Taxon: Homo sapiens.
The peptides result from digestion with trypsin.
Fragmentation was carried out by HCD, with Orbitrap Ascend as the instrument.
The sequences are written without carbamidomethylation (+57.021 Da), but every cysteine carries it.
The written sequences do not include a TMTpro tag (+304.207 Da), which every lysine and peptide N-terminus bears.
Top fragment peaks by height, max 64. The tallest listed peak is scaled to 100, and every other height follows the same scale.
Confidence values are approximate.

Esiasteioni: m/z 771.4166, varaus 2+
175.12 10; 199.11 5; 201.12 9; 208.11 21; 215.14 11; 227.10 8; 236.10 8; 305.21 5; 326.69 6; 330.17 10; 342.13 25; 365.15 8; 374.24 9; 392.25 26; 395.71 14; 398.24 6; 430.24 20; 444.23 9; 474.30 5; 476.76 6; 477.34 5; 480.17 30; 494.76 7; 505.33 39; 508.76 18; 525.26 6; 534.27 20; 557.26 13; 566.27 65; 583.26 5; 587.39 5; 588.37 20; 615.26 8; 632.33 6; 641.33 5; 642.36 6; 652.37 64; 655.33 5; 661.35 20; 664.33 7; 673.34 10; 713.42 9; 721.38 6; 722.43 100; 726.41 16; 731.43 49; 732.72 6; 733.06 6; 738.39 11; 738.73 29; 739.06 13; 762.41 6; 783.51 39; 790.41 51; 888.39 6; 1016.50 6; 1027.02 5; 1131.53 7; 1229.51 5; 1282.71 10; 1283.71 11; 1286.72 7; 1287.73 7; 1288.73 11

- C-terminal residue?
  Residue: arginine (R).

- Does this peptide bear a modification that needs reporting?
  Yes, the peptide carries phosphorylation on S4.

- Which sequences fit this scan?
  {"SAES[Phospho]PVLVVTR": 0.99}

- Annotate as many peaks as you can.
  722.43: p-H3PO4(2+) | 783.51: y7 | 392.25: b1 | 661.35: b4-H3PO4 | 175.12: y1 | 762.41: p-H2O(2+) | 305.21: tag ion | 587.39: y5 | 474.30: y4

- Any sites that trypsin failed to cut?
  Missed sites: 0.